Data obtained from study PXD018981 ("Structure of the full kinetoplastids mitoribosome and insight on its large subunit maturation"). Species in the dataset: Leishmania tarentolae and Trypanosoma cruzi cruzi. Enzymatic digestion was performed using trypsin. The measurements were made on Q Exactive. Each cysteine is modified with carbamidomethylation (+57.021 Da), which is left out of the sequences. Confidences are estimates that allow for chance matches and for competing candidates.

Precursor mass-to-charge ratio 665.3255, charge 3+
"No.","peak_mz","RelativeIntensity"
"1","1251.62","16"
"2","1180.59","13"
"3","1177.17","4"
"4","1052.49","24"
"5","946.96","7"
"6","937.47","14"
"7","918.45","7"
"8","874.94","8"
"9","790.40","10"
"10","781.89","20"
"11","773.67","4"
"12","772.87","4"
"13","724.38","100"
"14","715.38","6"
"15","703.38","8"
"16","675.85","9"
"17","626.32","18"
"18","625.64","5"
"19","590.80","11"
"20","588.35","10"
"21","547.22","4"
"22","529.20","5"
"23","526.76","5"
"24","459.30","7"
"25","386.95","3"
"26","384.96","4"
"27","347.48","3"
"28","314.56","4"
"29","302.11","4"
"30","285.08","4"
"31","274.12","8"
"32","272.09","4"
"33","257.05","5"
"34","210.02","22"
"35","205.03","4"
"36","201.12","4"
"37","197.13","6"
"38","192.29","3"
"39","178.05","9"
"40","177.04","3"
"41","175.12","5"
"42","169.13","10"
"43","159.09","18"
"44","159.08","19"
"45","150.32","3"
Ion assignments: 175.12 = y1 +R | 459.30 = y4 +GKV | 588.35 = y5 +E | 703.38 = y6 +D | 790.40 = y7 +S | 937.47 = y8 +F | 1052.49 = y9 +D | 526.76 = y9^2+ | 1180.59 = y10 +K | 590.80 = y10^2+ | 1251.62 = y11 +A | 626.32 = y11^2+ | 675.85 = y12^2+ +V | 724.38 = y13^2+ +P | 781.89 = y14^2+ +D | 874.94 = y15^2+ +W | 918.45 = y16^2+ +S | 946.96 = y17^2+ +G | 159.08 = b2 +TG | 547.22 = b5 +SWD | 715.38 = y13-18^2+ | 772.87 = y14-18^2+ | 529.20 = b5-18 | 169.13 = int(PV-28) | 197.13 = int(PV) | 274.12 = int(SW) | 302.11 = int(WD) | 159.09 = W immonium
Peptide: TGSWDPVAKDFSDEGKVR [firm, 99%]
Molecular formula: C87H132N24O30
Calculated monoisotopic mass: 1992.9541 Da
Precursor error: +0.3 ppm
Explained intensity: 81%
Observed mass: 1992.955 Da
Order not fixed by the main ion series: G15-V17